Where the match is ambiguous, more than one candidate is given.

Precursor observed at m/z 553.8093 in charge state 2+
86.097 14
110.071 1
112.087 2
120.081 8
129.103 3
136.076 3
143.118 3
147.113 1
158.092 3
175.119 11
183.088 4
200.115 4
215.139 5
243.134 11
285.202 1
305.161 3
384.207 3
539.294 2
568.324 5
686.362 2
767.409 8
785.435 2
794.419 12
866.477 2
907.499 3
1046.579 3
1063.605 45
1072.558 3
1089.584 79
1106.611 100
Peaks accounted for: 175.119 [y1 +R], 568.324 [y4 +FVF], 794.419 [y6 +PE], 907.499 [y7 +L], 200.115 [b1 +(carb)-R], 539.294 [b4 +LPE], 686.362 [b5 +F], 785.435 [b6 +V], 158.092 [y1-NH3], 305.161 [y2-NH3], 285.202 [a2], 1106.611 [precursor], 86.097 [imm L/I], 112.087 [imm R-NH3], 120.081 [imm F]
Candidate: (carb)-RLPEFVFR
Confidence: 85%
Could also be: something unlisted, probability 15%
Modifications: carbamylation on the N-terminus
Mass error: +0.7 ppm
Bond coverage: 6 of 7
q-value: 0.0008
Observed mass: 1105.604 Da

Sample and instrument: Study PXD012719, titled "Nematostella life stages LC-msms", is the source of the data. The sample analysed here came from Nematostella vectensis. Digestion of the proteins employed trypsin. For these measurements the instrument was Q Exactive. The peak lists were processed by MaxQuant, which moves fragments of known charge to their 1+ m/z.